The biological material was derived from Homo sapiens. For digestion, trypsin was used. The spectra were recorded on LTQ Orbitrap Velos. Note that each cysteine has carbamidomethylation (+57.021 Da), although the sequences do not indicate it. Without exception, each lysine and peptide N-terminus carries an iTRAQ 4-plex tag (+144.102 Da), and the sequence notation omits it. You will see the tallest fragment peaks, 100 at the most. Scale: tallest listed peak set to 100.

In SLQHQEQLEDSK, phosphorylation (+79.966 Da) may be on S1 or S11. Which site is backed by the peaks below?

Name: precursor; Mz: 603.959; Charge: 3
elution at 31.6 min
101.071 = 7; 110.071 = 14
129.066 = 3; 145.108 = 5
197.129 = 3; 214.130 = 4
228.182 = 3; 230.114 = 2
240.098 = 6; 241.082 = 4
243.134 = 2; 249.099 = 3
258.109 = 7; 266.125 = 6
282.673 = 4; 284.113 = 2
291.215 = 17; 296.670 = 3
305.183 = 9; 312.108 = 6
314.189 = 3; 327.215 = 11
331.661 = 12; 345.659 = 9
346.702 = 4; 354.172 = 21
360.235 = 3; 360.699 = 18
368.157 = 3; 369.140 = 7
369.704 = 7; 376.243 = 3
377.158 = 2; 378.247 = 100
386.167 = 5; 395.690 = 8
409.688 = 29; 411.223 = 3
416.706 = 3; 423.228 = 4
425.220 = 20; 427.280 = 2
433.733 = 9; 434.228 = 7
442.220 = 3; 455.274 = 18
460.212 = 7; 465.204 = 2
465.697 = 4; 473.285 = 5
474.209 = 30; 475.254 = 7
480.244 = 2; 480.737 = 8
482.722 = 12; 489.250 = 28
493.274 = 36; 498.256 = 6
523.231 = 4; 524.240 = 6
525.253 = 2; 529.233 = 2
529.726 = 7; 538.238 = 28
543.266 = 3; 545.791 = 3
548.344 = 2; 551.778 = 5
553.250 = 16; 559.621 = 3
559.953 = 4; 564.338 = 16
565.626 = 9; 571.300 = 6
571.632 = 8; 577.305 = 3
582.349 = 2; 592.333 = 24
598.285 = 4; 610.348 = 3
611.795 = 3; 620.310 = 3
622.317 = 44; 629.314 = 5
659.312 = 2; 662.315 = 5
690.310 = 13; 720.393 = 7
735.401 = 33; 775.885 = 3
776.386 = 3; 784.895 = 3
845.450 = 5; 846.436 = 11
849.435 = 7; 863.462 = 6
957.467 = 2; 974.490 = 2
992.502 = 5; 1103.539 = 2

Site assignment: S1 (S(ph)LQHQEQLEDSK). What is seen for y_2 at 378.247, y_3 at 493.274 and y_4 at 622.317 fits S1 and does not fit S11.

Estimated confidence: 99%
Matched peaks: {"immonium Q": 101.07, "immonium H": 110.07, "tag ion": 145.11, "internal-QE-CO": 230.11, "internal-QE-H2O": 240.10, "internal-LE": 243.13, "internal-QE": 258.11, "internal-QH": 266.13, "a_1": 284.11, "y_1": 291.22, "b_4-H3PO4++": 296.67, "b_1": 312.11, "b_2-H3PO4": 327.22, "b_4++": 345.66, "y_2-H2O": 360.24, "b_5-H3PO4++": 360.70, "internal-QEQ-H2O": 368.16, "y_2": 378.25, "internal-QEQ": 386.17, "b_5++": 409.69, "y_6-H2O++": 423.23, "b_6-H3PO4++": 425.22, "b_3-H3PO4": 455.27, "b_6-H2O++": 465.20, "b_6-NH3++": 465.70, "b_6++": 474.21, "b_7-H3PO4++": 489.25, "y_3": 493.27, "internal-QHQE": 523.23, "a_3": 525.25, "b_7-H2O++": 529.23, "b_7-NH3++": 529.73, "b_7++": 538.24, "b_8-H3PO4++": 545.79, "y_8-H2O++": 551.78, "b_3": 553.25, "p-H3PO4+++": 571.30, "p-H3PO4+++ isotope": 571.63, "b_4-H3PO4": 592.33, "p-NH3+++": 598.29, "y_9-H2O++": 620.31, "y_4": 622.32, "y_9++": 629.31, "a_4": 662.32, "b_4": 690.31, "b_5-H3PO4": 720.39, "y_5": 735.40, "y_6-H2O": 845.45, "y_6-NH3": 846.44, "b_6-H3PO4": 849.44, "y_6": 863.46, "y_7-H2O": 974.49, "y_7": 992.50, "y_8-NH3": 1103.54}